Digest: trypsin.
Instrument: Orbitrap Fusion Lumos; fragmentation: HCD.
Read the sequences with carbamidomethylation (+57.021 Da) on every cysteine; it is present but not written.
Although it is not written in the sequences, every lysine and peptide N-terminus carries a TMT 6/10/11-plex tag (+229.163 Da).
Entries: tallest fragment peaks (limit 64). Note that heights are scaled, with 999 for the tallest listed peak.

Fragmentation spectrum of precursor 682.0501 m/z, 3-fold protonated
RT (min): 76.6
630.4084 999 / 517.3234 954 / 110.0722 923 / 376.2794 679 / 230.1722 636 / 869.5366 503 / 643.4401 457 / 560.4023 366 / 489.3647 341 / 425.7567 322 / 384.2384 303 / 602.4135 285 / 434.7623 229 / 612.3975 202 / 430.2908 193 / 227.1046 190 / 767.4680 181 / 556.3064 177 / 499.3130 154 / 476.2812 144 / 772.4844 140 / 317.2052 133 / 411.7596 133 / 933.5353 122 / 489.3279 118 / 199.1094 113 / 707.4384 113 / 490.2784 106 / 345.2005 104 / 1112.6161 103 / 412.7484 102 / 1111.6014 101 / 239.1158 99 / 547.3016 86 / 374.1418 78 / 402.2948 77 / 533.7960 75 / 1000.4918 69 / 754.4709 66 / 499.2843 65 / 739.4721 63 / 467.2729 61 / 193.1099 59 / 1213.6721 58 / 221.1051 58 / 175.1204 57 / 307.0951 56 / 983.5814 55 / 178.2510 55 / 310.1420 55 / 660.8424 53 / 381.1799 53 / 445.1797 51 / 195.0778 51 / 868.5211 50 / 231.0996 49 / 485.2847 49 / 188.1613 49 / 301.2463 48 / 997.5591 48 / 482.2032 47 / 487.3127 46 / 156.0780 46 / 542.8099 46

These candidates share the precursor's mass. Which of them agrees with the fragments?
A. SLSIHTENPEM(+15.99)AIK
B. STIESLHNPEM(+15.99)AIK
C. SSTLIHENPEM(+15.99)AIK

Answer: A

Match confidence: 0.99
Annotation: {"b4": 630.4084, "b3": 517.3234, "immonium H": 110.0722, "y1": 376.2794, "cleaved tag": 230.1722, "y6-CH4SO": 869.5366, "y4-CH4SO": 643.4401, "y3": 560.4023, "y2": 489.3647, "b6-H2O^2": 425.7567, "b5^2": 384.2384, "a4": 602.4135, "b6^2": 434.7623, "b4-H2O": 612.3975, "b2": 430.2908, "int PE": 227.1046, "b5": 767.4680, "b8^2": 556.3064, "b3-H2O": 499.3130, "y5-CH4SO": 772.4844, "b1": 317.2052, "y6": 933.5353, "a3": 489.3279, "int PE-CO": 199.1094, "y4": 707.4384, "b7-H2O^2": 490.2784, "b8": 1111.6014, "int HT": 239.1158, "b8-H2O^2": 547.3016, "int PEM(+15.99)": 374.1418, "a2": 402.2948, "b7^2": 499.2843, "a5": 739.4721, "y6^2": 467.2729, "y9-CH4SO": 1213.6721, "int HT-H2O": 221.1051, "y7-CH4SO": 983.5814, "b10-NH3^2": 660.8424, "int PEM(+15.99)A": 445.1797, "b6": 868.5211, "int TE": 231.0996, "b7": 997.5591, "int HTEN": 482.2032}